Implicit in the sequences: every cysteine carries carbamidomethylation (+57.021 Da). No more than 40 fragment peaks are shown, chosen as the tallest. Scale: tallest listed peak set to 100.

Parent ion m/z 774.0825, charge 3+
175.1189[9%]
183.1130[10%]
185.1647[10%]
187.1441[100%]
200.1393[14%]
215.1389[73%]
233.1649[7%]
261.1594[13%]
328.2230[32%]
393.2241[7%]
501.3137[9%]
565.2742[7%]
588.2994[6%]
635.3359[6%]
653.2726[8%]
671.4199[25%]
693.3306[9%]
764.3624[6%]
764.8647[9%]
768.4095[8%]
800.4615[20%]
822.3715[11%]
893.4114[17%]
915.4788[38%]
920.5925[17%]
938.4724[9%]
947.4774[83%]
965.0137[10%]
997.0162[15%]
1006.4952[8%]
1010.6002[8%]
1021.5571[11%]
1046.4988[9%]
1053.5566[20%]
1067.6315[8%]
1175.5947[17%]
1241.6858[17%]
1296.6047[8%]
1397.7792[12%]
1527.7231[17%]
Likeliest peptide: TIIVPM[+15.9949]DHGVSSGPIEGIVNIR
P(correct): 0.99
Calculated monoisotopic mass: 2319.2257 Da
Mass error: +0.0 ppm
Explained intensity: 70%
Cleavages seen: 10 of 21
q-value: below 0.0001
Organism: Aquifex aeolicus
Residues whose order the peaks leave open: T1-I2, P5-H8, G9-V10, S11-G13, P14-I15, G17-I18, V19-I21
Labelled peaks:
175.1189[9%] <y1>
183.1130[10%] <?>
185.1647[10%] <?>
187.1441[100%] <a2>
200.1393[14%] <?>
215.1389[73%] <b2>
233.1649[7%] <?>
261.1594[13%] <?>
328.2230[32%] <b3>
393.2241[7%] <?>
501.3137[9%] <y4>
565.2742[7%] <?>
588.2994[6%] <?>
635.3359[6%] <?>
653.2726[8%] <int(PM[+15.9949]DHGV)>
671.4199[25%] <y6>
693.3306[9%] <?>
764.3624[6%] <?>
764.8647[9%] <?>
768.4095[8%] <parent-NH3+++>
800.4615[20%] <y7>
822.3715[11%] <?>
893.4114[17%] <?>
915.4788[38%] <y18-CH4SO++>
920.5925[17%] <?>
938.4724[9%] <y18-H2O++>
947.4774[83%] <y18++>
965.0137[10%] <y19-CH4SO++>
997.0162[15%] <y19++>
1006.4952[8%] <?>
1010.6002[8%] <y9>
1021.5571[11%] <y20-CH4SO++>
1046.4988[9%] <?>
1053.5566[20%] <y20++>
1067.6315[8%] <?>
1175.5947[17%] <?>
1241.6858[17%] <y12>
1296.6047[8%] <?>
1397.7792[12%] <y14>
1527.7231[17%] <?>
Probable second peptide in the scan: QVGADAIHPGYGFLAENADFAR/3 at m/z 773.71, with y3 393.2241, y6 693.3306, y7 822.3715, y8 893.4114, y9 1006.4952, y14 1527.7231

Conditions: Sample from Aquifex aeolicus. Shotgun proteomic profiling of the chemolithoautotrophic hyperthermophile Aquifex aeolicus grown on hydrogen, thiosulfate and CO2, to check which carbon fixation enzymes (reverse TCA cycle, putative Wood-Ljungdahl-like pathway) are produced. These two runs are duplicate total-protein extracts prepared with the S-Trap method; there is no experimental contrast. The digest was prepared with trypsin. Tandem mass spectra were obtained on Q Exactive by means of HCD fragmentation.